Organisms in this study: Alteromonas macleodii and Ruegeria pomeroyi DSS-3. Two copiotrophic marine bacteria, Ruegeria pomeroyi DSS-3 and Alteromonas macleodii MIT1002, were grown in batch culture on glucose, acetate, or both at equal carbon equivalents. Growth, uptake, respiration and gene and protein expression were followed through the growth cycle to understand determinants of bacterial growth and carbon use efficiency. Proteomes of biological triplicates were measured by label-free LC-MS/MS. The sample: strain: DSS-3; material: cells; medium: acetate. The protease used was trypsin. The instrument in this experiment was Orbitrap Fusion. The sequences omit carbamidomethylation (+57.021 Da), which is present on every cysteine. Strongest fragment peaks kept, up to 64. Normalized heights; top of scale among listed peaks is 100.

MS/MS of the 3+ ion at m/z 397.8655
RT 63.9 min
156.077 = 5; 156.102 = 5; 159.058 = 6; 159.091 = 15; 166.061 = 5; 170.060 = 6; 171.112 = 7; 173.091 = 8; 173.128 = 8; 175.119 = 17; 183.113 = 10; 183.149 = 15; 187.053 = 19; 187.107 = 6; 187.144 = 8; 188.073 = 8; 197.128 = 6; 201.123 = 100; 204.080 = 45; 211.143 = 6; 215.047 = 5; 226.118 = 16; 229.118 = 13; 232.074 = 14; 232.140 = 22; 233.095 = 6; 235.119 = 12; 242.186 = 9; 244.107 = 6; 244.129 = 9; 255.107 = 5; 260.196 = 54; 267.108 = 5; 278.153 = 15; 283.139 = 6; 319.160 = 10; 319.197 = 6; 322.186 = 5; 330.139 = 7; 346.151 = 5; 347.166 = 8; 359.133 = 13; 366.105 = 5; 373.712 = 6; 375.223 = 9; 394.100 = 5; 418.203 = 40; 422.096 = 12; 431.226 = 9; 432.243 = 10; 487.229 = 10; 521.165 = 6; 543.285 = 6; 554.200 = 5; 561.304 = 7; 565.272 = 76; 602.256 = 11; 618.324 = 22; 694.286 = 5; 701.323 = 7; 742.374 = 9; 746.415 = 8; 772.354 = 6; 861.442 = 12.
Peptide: CAVDKGWDLK - 99%
Modifications: only the fixed ones
Chemical formula: C52H82N14O16S
Theoretical neutral mass: 1190.5754 Da
Explained intensity: 28%
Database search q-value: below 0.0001
Observed mass: 1190.575 Da
Order not shown by the fragments: C1-A2, L9-K10
What each peak is:
y2	260.196
y3	375.223
y4	561.304
y5	618.324
y6	746.415
y6++	373.712
y7	861.442
y7++	431.226
b2	232.074
y2-H2O	242.186
a2	204.080
int. GWD	359.133
int. DKGW	487.229
immonium W	159.091